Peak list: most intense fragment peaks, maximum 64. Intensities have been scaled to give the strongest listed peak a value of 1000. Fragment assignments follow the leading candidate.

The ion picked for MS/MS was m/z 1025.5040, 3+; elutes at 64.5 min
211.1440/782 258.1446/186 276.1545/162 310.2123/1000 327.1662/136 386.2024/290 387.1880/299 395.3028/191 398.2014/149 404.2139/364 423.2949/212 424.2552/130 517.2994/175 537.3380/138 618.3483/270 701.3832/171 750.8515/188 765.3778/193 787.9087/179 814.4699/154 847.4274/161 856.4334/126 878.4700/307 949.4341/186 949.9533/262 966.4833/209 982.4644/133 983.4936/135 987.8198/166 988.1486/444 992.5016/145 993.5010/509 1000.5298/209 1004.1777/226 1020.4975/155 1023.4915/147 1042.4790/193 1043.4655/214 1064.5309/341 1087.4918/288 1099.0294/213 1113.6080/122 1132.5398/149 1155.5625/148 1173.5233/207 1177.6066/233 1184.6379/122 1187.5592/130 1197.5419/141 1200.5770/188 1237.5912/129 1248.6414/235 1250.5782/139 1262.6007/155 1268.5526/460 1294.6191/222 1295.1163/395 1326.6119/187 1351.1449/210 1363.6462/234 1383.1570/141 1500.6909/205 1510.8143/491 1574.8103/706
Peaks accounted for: y2 276.1545, y3 404.2139, y4 517.2994, y5 618.3483, y6 765.3778, y7 878.4700, y8 993.5010, y9 1064.5309, y10 1177.6066, y11 1248.6414, y14 1574.8103, y14^2 787.9087, y15^2 856.4334, y22^2 1326.6119, y23^2 1383.1570, b2 211.1440, b3 310.2123, b4 423.2949, b5 537.3380, b9 1087.4918, b10 1200.5770, b11 1363.6462, b12 1500.6909, b12^2 750.8515, b16^2 949.4341, b19^2 1099.0294, b20^2 1155.5625, y2-H2O 258.1446, y3-H2O 386.2024, y3-NH3 387.1880, y6-CH4SO 701.3832, y7-CH4SO 814.4699, y9-CH4SO 1000.5298, y10-CH4SO 1113.6080, y14-CH4SO 1510.8143, y15-H2O^2 847.4274, y20-NH3^2 1187.5592, y23-CH4SO^2 1351.1449, b9-CH4SO 1023.4915, a4 395.3028, p-CH4SO^3 1004.1777, int. PTQ 327.1662, int. PTQA 398.2014, int. PVIN 424.2552
Shortlist:
1. IPVINM[+15.9949]QC[+57.0215]DLYHPTQALADIM[+15.9949]TIQEK | 98%
Molecular formula: C133H216N34O43S3
Calculated monoisotopic mass: 3073.4923 Da
Explained intensity: 73%
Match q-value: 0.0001
Taxon: Moorella thermoacetica

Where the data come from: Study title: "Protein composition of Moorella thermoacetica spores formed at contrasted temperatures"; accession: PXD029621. The origin of the sample is Moorella thermoacetica ATCC 39073. The sample: strain: ATCC 39073; material: spores; treatment: sporulation at 55 °C; medium: meat liver agar; extract: total spore protein extract. Proteins were digested with trypsin. Precursors were fragmented using HCD; instrument: Exactive Plus.